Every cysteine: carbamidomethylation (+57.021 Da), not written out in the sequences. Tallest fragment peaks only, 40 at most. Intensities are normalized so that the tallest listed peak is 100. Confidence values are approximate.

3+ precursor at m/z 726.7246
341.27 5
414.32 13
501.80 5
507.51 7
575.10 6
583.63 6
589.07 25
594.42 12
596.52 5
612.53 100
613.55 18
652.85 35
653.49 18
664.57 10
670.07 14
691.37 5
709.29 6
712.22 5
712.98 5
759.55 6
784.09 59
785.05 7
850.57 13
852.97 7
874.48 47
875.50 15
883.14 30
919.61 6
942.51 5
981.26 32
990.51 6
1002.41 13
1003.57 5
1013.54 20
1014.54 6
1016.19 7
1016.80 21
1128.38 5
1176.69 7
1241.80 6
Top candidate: AIRPILGEYYQFDPTPVAK
Confidence: 0.99
PTMs: none; Elemental formula: C103H156N24O28; Bond coverage: 10 of 18; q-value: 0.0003
Explained peaks:
  414.32 y4
  612.53 y6
  874.48 y8
  501.80 y9(2+)
  583.63 y10(2+)
  919.61 y16(2+)
  341.27 b3
  664.57 b6
  850.57 b8
  1013.54 b9
  507.51 b9(2+)
  1176.69 b10
  589.07 b10(2+)
  652.85 b11(2+)
  784.09 b13(2+)
  883.14 b15(2+)
  981.26 b17(2+)
  1016.80 b18(2+)
  594.42 y6-18
  613.55 y6 M+1
  875.50 y8 M+1
  1014.54 b9 M+1

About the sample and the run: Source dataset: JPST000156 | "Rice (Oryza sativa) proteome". Organism: Oryza sativa. Sample conditions: material: undifferentiated cultured cells; extract: tryptic digest. The proteins underwent trypsin digestion. Measured on LTQ Orbitrap. Fragment tolerance: 0.5 m/z.